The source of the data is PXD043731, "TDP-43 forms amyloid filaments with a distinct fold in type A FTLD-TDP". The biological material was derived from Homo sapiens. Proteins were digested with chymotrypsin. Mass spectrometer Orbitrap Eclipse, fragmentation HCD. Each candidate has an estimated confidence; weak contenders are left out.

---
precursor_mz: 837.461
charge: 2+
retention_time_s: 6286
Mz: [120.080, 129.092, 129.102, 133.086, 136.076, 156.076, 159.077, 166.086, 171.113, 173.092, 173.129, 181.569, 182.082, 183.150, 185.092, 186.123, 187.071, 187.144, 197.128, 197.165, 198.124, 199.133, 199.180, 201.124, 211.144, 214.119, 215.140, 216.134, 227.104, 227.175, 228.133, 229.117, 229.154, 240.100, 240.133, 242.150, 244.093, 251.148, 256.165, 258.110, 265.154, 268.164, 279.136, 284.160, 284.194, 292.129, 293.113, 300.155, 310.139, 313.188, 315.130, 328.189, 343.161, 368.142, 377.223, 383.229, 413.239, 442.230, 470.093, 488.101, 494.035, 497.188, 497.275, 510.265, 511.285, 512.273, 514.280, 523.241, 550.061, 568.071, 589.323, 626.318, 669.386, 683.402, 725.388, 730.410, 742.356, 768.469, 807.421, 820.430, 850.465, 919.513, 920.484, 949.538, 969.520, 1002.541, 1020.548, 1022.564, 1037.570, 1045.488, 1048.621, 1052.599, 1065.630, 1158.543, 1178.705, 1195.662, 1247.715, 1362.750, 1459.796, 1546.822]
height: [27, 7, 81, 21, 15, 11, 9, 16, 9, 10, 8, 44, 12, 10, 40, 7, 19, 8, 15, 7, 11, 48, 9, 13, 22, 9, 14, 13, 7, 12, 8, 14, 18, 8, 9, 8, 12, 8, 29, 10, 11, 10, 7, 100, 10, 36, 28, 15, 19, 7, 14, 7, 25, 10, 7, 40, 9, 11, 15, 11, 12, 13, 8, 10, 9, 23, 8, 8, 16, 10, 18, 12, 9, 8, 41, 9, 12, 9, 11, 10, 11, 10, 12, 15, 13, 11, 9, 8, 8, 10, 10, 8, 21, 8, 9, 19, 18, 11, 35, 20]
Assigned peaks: 182.08 y1; 310.14 y2; 850.47 y7; 949.54 y8; 1048.62 y9; 185.09 b2; 284.16 b3; 383.23 b4; 512.27 b5; 626.32 b6; 725.39 b7; 1065.63 b10; 1178.71 b11; 292.13 y2-H2O; 293.11 y2-NH3; 807.42 b8-NH3; 256.17 a3; 300.16 internal-LGE; 313.19 internal-NVV; 315.13 internal-GEQ; 328.19 internal-VVE; 343.16 internal-VEN; 413.24 internal-LLGE; 442.23 internal-VVEN; 136.08 Imm-Y
Top candidate: [Acetyl]-AAVVENVVKLLGEQY (99%)
Modifications: acetylation on the N-terminus
Explained intensity: 36%
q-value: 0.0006
Protein: Zinc finger protein ubi-d4 (DPF2, Q92785)
Position in protein: 2-16
Protein's organism: Homo sapiens